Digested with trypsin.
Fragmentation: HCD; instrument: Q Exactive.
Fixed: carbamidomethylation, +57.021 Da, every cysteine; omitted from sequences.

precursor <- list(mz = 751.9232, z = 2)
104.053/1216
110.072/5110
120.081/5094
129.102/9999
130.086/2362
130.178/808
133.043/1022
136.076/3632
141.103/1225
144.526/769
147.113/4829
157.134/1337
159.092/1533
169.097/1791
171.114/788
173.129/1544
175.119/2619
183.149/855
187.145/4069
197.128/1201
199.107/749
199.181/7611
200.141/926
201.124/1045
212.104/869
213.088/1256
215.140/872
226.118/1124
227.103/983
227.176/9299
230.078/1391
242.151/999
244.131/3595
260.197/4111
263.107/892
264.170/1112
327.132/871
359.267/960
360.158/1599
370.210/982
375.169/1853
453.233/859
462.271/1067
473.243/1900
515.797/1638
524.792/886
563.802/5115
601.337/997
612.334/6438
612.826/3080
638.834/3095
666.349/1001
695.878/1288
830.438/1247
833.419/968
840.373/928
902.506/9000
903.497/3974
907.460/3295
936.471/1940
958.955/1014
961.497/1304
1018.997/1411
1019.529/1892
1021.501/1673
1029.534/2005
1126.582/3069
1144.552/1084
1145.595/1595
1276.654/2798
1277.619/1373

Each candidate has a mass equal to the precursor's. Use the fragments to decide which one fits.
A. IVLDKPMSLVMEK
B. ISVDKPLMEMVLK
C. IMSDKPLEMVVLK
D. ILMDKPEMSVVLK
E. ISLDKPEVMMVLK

D - ILMDKPEMSVVLK.

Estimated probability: 99%
Ions assigned:
- 147.113: y1
- 260.197: y2
- 359.267: y3
- 902.506: y8
- 515.797: y9 2+
- 1276.654: y11
- 638.834: y11 2+
- 227.176: b2
- 473.243: b4
- 601.337: b5
- 1144.552: b10
- 129.102: y1-H2O
- 130.086: y1-NH3
- 1126.582: b10-H2O
- 199.181: a2
- 360.158: int. LMD
- 375.169: int. MDK
- 104.053: Imm-M